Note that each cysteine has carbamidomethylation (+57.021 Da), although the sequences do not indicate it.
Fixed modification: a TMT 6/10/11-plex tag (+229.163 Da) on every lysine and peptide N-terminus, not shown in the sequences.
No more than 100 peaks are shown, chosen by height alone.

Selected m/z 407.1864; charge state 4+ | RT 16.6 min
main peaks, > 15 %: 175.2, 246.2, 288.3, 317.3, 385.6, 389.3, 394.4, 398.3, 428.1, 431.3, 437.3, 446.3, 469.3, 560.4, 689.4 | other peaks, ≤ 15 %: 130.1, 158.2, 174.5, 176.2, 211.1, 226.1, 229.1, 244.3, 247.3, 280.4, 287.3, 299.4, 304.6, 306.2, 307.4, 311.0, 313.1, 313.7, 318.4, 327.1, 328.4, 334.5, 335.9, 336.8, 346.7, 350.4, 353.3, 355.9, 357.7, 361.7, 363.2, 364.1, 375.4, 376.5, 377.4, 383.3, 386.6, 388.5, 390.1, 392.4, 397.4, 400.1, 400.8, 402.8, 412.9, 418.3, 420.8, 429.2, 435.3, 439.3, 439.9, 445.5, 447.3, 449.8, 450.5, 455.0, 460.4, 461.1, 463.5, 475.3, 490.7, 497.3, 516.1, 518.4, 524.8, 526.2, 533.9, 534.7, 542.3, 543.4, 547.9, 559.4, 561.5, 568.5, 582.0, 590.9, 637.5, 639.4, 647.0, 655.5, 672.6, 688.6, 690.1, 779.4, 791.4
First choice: SENEPIENEAAR, carrying a calcium ion in place of two protons (+37.947 Da) at an undetermined site - 0.90
From protein: Succinate--CoA ligase [GDP-forming] subunit beta, mitochondrial (Suclg2, Q9Z2I8); Organism: Mus musculus
Peak assignments: y1-NH3+ = 158.2, y1+ = 175.2, y2+ = 246.2, y3+ or b1+ = 317.3, y6++ = 364.1, p-H2O++++ = 402.8, a2+ = 418.3, y7++ = 420.8, y4+ or b2+ = 446.3, y8-H2O++ = 460.4, y8++ = 469.3, b7-H2O++ or y9-H2O++ = 524.8, y9++ or b7++ = 533.9, b3-NH3+ or y5-NH3+ = 543.4, y5+ or b3+ = 560.4, y10++ or b8++ = 590.9, b4+ = 689.4

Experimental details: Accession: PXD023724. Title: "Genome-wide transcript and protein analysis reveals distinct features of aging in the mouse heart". The sample derives from Mus musculus. Recorded for this sample: strain: Diversity Outbred; material: heart; mixed in run: 10 mice of ages 6, 12 and 18 months, both sexes. Proteins were proteolysed with trypsin. Fragmentation was carried out by CID, with Orbitrap Fusion as the instrument. Fragments were measured at unit resolution, so match them within 0.5 m/z.